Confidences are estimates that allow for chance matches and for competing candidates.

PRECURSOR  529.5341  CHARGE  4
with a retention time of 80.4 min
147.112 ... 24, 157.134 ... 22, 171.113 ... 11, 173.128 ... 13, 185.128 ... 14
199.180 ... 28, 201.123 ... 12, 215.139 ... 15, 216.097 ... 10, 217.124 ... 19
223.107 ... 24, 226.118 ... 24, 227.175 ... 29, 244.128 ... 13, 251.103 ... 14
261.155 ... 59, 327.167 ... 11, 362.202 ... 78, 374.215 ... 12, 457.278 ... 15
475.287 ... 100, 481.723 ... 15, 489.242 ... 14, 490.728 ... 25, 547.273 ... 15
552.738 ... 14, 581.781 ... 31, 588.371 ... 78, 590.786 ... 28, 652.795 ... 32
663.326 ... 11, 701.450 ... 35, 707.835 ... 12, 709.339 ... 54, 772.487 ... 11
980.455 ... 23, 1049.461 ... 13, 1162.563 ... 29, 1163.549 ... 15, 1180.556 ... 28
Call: KYTHYN[Deamidated]TALSYALLLTNK (90%)
Modified residues: deamidation on N6; Chemical formula: C98H151N23O29; Monoisotopic mass: 2114.1048 Da; Intensity explained: 79%; Cleavages seen: 10 of 17; Precursor neutral mass: 2114.107 Da; Order taken from the database: K1-A8
Labelled peaks: [(147.112, "y1"), (157.134, "int(AL-CO)"), (173.128, "int(LS-CO)"), (185.128, "int(AL)"), (199.180, "int(LL-CO)"), (201.123, "int(LS)"), (215.139, "int(LT)"), (216.097, "int(TN)"), (223.107, "int(SY-CO)"), (227.175, "int(LL)"), (244.128, "y2-NH3"), (251.103, "int(SY)"), (261.155, "y2"), (362.202, "y3"), (457.278, "y4-H2O"), (475.287, "y4"), (481.723, "b8-H2O(2+)"), (490.728, "b8(2+)"), (547.273, "b9(2+)"), (581.781, "b10-H2O(2+)"), (588.371, "y5"), (590.786, "b10(2+)"), (701.450, "y6"), (707.835, "b12(2+)"), (772.487, "y7"), (980.455, "b8"), (1162.563, "b10-H2O"), (1163.549, "b10-NH3"), (1180.556, "b10")]

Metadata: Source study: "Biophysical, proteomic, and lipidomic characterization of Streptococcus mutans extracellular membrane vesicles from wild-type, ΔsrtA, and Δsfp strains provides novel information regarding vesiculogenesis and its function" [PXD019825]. The sample was prepared from Streptococcus mutans serotype C. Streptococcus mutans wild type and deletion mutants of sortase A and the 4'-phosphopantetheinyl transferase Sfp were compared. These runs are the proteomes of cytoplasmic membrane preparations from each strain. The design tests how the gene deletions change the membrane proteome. Conditions of this sample: material: cytoplasmic membrane; medium: Terleckyj defined medium; genotype: srtA deletion. The peptides result from digestion with trypsin. MS instrument: Q Exactive HF.